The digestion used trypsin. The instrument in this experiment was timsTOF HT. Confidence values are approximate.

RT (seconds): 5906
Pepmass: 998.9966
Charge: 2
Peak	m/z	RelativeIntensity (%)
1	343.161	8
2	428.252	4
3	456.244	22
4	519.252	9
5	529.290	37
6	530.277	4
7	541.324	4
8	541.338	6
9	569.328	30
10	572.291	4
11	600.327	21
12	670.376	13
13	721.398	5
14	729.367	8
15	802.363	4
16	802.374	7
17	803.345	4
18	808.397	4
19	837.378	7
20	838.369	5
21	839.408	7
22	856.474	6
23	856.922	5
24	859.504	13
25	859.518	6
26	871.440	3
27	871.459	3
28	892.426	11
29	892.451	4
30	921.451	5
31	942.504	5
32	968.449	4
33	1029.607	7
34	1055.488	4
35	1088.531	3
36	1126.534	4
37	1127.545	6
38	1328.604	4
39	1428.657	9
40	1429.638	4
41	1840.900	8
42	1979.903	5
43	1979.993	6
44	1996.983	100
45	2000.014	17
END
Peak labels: 529.290 is y4, 600.327 is y5 +A, 729.367 is y6 +E, 892.426 is y7 +Y, 1055.488 is y8 +Y, 1126.534 is y9 +A, 1428.657 is y12 +TSN, 1840.900 is y16, 343.161 is b4, 456.244 is b5 +I, 569.328 is b6 +I, 670.376 is b7 +T, 871.459 is b9 +SN, 942.504 is b10 +A, 1088.531 is b11-NH3, 428.252 is a5, 541.338 is a6, 1996.983 is precursor
Hits:
#1 GVEGIITSNAYYEAPWAR [very strong]
Chemical formula: C91H133N23O28
Error: +4.8 ppm
Cleavages seen: 11 of 17
Protein: Virion protein (A0A6M4B745)
Order not fixed by the main ion series: G1-V2, E3-G4, S8-N9, P15-R18